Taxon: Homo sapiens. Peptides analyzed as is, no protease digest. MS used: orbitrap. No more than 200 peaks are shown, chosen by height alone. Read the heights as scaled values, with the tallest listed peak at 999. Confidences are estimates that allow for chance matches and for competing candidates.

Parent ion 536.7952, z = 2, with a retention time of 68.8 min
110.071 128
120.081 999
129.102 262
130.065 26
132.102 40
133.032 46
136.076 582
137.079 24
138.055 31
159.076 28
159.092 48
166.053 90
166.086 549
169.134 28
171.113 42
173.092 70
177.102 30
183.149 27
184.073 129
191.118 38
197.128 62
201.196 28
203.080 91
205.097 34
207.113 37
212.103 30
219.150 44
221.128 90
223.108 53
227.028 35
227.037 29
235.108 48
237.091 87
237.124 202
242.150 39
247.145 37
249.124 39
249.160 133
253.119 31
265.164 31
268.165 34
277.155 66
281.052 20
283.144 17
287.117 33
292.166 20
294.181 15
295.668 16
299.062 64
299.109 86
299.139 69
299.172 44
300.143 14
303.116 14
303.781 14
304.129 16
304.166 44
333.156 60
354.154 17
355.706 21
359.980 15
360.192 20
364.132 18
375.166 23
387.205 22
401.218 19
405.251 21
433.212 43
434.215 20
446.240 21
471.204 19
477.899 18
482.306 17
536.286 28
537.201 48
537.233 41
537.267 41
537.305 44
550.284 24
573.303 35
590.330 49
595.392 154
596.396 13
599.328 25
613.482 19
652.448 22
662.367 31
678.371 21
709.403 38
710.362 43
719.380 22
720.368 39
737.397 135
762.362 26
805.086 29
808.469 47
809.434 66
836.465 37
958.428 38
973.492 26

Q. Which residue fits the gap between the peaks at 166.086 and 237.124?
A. It works out to 71.038, which fits alanine (A) (residue mass 71.037).

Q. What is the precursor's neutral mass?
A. The calculation (m/z − 1.00728) × 2 returns 1071.576 Da.

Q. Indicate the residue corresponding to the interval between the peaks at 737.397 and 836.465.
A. The separation is 99.068, consistent with valine (V) at residue mass 99.068.

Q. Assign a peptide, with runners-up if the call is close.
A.
  KYLQGFVAF: firm

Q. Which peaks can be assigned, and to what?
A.
y1+	166.086
y2+	237.124
b2+	292.166
b3+	405.251
b5+	590.330
b5++	295.668
b6+	737.397
b7+	836.465
b5-NH3+	573.303
b6-H2O+	719.380
b6-NH3+	720.368
a6+	709.403
a7+	808.469
VA internal	171.113
GF-CO internal	177.102
GF internal	205.097
FV-CO internal	219.150
LQ internal	242.150
FV internal	247.145
YL-CO internal	249.160
YL internal	277.155
LQG internal	299.172
GFV internal	304.166
QGF internal	333.156
LQGF internal	446.240
imm(F)	120.081
imm(Y)	136.076
imm(Y) iso1	137.079

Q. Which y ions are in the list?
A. y1 and y2.